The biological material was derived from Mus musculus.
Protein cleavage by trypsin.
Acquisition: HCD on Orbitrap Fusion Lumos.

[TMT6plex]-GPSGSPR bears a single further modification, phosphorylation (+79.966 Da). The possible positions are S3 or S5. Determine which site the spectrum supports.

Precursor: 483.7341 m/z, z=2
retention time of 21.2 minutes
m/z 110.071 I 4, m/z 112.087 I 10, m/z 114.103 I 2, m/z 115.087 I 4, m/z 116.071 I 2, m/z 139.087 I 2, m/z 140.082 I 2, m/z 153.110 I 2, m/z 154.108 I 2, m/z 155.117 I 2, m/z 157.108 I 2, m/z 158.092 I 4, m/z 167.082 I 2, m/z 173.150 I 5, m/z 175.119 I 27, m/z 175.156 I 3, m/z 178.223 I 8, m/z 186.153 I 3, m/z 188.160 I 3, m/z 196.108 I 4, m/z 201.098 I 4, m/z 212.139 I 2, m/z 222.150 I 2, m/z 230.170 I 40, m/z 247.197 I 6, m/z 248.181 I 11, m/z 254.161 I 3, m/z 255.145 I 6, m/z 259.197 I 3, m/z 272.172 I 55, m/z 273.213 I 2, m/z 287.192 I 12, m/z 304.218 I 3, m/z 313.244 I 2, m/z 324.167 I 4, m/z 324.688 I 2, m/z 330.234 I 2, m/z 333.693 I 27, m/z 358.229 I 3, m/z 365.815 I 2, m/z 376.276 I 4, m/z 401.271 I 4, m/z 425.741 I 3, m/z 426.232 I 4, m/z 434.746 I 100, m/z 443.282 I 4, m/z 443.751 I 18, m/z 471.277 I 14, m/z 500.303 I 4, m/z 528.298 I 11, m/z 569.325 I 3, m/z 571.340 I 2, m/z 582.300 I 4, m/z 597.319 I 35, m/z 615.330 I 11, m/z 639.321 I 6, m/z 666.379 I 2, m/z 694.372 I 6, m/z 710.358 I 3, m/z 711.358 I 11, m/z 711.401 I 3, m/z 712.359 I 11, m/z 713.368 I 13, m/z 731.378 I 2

S5 accounts for b3 at 471.277 and b4 at 528.298, which S3 cannot do. S5 carries the modification: [TMT6plex]-GPSGS[Phospho]PR.

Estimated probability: 98%
Matched peaks: 112.09 imm R-NH3; 157.11 y1-H2O; 158.09 y1-NH3; 175.12 y1; 230.17 tag ion; 254.16 y2-H2O; 255.15 y2-NH3; 259.20 a1; 272.17 y2; 287.19 b1; 434.75 parent-H3PO4++; 443.28 a3; 471.28 b3; 500.30 a4; 528.30 b4; 582.30 y6-H3PO4; 597.32 b5-H3PO4; 694.37 b6-H3PO4